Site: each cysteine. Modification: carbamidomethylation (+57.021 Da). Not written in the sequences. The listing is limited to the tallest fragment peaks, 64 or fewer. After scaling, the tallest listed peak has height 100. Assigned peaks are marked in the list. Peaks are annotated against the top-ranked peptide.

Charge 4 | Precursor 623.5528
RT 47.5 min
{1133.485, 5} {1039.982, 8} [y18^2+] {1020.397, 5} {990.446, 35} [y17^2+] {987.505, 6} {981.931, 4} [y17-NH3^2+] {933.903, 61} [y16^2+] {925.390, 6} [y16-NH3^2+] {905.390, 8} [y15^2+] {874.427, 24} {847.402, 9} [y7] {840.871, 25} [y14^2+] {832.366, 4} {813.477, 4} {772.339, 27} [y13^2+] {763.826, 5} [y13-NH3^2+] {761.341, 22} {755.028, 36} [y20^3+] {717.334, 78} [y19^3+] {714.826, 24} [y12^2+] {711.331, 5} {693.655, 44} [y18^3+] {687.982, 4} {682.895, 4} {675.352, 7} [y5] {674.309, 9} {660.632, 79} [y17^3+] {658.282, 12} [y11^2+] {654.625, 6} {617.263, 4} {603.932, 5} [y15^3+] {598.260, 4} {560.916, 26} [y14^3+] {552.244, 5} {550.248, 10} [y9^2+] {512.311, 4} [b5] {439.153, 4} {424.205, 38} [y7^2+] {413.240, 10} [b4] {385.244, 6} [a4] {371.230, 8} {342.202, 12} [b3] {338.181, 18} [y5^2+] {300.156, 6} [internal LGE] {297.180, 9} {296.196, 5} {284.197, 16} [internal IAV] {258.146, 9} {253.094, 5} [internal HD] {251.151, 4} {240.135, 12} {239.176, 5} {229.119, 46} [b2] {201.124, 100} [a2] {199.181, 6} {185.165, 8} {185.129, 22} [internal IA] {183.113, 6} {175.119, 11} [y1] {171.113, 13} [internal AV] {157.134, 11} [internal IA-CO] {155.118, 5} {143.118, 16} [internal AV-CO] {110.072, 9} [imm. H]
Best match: N[Deamidated]LIAVLGEHDLSEHDGDEQSRR
Probability: 99%
Elemental formula: C102H163N33O40
Precursor mass error: +3.4 ppm
Intensity explained: 82%
Precursor neutral mass: 2490.182 Da
Order not fixed by the main ion series: N1-L2, S12-E13, H14-D15, G16-D17, E18-R21

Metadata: The sample analysed here came from Homo sapiens. Peptides were produced with trypsin as the protease. Method used for fragmentation: HCD.